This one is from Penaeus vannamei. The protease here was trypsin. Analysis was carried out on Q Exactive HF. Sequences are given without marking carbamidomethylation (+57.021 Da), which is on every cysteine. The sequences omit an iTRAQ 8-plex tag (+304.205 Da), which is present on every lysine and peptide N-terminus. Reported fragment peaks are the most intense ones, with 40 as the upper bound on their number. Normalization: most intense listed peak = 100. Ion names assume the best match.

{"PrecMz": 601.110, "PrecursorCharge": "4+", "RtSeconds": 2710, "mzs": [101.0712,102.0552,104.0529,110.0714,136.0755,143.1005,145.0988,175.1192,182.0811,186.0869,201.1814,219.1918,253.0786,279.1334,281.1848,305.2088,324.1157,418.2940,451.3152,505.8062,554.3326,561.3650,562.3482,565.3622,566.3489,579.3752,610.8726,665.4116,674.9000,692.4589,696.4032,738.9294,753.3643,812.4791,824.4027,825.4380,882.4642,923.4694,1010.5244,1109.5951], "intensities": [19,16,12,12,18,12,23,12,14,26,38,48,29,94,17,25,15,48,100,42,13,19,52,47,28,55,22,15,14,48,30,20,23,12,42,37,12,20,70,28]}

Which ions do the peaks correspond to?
[(451.3152, "y1"), (566.3489, "y2"), (665.4116, "y3"), (812.4791, "y4"), (696.4032, "y9²⁺"), (505.8062, "b4²⁺"), (554.3326, "b5²⁺"), (610.8726, "b6²⁺"), (674.9000, "b7²⁺"), (738.9294, "b8²⁺"), (101.0712, "Q immonium"), (305.2088, "cleaved tag")]

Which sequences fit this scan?
1. KASDPIQQLFVDK: secure

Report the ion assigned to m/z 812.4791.
m/z 812.4791 is due to y4, that is, the last 4 residues (FVDK), charge 1+.

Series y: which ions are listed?
y1, y2, y3, y4 and y9.

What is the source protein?
Uncharacterized protein (C7M84_014945, A0A423SS33), residues 41 to 53.